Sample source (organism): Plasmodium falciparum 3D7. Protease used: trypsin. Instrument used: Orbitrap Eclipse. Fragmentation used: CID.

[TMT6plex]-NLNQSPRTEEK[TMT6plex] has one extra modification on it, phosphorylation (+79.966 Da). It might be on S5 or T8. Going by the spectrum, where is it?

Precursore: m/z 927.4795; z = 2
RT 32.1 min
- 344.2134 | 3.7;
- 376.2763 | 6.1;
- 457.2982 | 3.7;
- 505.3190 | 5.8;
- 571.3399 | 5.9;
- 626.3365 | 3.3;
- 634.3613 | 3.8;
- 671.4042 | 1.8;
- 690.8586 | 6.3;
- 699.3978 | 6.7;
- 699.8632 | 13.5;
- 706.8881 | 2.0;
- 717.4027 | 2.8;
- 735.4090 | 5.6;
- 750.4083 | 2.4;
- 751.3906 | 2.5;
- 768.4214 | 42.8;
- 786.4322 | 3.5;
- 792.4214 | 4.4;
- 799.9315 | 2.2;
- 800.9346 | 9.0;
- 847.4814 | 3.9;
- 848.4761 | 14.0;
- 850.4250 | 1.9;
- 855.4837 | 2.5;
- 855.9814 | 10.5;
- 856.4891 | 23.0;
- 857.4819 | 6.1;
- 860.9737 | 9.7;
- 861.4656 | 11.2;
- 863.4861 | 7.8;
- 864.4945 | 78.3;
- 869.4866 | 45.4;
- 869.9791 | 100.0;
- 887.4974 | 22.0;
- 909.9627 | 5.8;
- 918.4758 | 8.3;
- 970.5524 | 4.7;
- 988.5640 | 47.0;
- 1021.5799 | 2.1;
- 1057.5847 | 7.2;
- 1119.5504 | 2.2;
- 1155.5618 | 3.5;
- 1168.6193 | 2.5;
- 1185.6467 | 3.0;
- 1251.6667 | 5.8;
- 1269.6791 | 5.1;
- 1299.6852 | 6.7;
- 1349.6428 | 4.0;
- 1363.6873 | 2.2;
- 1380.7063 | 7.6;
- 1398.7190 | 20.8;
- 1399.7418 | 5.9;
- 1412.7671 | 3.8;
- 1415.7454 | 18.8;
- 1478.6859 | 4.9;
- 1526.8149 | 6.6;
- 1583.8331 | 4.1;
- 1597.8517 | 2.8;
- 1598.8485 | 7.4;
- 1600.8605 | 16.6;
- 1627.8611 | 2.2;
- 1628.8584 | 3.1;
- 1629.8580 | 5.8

Localization to S5 is in line with y4 at 735.4090, y6 at 988.5640 and b7 at 1119.5504; localization to T8 is not. With the modification at S5, the peptide reads [TMT6plex]-NLNQS[Phospho]PRTEEK[TMT6plex].

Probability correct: 99%
Matched peaks: b1 (344.2134); y1 (376.2763); b2 (457.2982); y2 (505.3190); b3 (571.3399); b9-H3PO4^2 (626.3365); y3 (634.3613); a4 (671.4042); b10-H3PO4^2 (690.8586); b4 (699.3978); y10-H3PO4^2 (706.8881); y4-H2O (717.4027); y4 (735.4090); b5-H3PO4 (768.4214); p-H2O^2 (918.4758); y6-H2O (970.5524); y6 (988.5640); b7-H3PO4 (1021.5799); y7-H3PO4 (1057.5847); b7 (1119.5504); y7 (1155.5618); y8-H3PO4 (1185.6467); b9-H3PO4 (1251.6667); y9-H3PO4 (1299.6852); b9 (1349.6428); b10-H3PO4 (1380.7063); y10-H3PO4 (1412.7671); b10 (1478.6859)